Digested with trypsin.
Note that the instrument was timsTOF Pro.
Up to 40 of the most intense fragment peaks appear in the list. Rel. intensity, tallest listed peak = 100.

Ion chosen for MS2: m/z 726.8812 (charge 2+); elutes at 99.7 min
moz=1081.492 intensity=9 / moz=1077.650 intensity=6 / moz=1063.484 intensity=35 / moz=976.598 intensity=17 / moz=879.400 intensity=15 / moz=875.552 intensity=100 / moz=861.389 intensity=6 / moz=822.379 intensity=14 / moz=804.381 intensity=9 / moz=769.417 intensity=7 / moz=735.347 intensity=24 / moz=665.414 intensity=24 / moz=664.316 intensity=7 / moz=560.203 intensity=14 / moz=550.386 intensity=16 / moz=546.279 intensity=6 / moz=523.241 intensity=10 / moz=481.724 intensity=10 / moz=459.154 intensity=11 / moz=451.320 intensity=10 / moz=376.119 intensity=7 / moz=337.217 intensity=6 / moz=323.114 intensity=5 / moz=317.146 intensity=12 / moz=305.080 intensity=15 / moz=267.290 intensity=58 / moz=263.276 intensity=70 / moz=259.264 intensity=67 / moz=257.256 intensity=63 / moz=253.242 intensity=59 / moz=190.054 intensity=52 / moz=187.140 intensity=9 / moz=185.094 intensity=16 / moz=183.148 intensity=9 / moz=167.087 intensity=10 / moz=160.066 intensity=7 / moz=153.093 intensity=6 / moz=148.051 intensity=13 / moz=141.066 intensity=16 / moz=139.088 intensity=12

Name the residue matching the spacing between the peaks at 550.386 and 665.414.
That is a gap of 115.028, so it matches aspartate (D) (residue mass 115.027).

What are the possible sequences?
1. [Acetyl]-M[Oxidation]DATTPLDVK[TMTpro] (confidence 0.99)

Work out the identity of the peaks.
ion	m/z
b1	190.054
b2	305.080
b3	376.119
y1	451.320
b4-H2O	459.154
y2	550.386
b5-H2O	560.203
y3	665.414
y5	875.552
y6	976.598
y7	1077.650

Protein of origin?
NHL repeat-containing protein 1 (I79_001324, G3GUG5), residues 1 to 10 (shared; other genes: 1).

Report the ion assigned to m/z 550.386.
m/z 550.386 is identified as y2, representing the last 2 residues (VK), charge 1+.

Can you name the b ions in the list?
b1, b2 and b3.